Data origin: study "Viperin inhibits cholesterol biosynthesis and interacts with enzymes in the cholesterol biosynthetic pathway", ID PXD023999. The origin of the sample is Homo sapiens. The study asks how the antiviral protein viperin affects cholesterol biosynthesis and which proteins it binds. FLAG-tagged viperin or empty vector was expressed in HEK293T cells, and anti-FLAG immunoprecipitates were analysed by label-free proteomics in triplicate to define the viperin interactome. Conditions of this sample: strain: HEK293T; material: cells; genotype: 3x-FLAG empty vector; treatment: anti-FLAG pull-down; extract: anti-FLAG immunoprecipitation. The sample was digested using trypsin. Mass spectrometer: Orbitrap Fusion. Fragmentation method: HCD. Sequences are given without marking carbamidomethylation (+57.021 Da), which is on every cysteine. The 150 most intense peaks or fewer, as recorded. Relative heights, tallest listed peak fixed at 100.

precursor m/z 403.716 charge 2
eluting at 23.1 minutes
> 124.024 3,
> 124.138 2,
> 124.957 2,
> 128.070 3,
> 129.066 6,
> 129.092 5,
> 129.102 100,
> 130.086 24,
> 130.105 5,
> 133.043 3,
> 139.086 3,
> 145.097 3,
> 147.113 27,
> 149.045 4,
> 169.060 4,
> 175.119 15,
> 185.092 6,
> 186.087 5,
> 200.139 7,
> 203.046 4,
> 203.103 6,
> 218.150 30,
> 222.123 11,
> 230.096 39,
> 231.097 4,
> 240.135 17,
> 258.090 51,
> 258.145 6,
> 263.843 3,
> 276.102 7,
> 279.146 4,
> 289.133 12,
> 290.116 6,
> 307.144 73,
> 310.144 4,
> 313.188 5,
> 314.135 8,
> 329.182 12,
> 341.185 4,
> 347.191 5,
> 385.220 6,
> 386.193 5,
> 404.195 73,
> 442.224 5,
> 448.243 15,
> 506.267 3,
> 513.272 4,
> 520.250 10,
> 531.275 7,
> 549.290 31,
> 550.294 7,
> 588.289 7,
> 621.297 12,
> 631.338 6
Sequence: EKTTEAK [confident]
Calculated monoisotopic mass: 805.4181 Da
Backbone bonds with an ion: 5 of 6
Protein's organism: Homo sapiens
Measured neutral mass: 805.417 Da
Residues the ladder does not order: E1-K2
Interpreted peaks:
* 147.113 = y1
* 218.150 = y2
* 347.191 = y3
* 448.243 = y4
* 549.290 = y5
* 258.145 = b2
* 129.102 = y1-H2O
* 130.086 = y1-NH3
* 200.139 = y2-H2O
* 329.182 = y3-H2O
* 531.275 = y5-H2O
* 240.135 = b2-H2O
* 341.185 = b3-H2O
* 442.224 = b4-H2O
* 130.105 = y1-H2O 13C
* 550.294 = y5 13C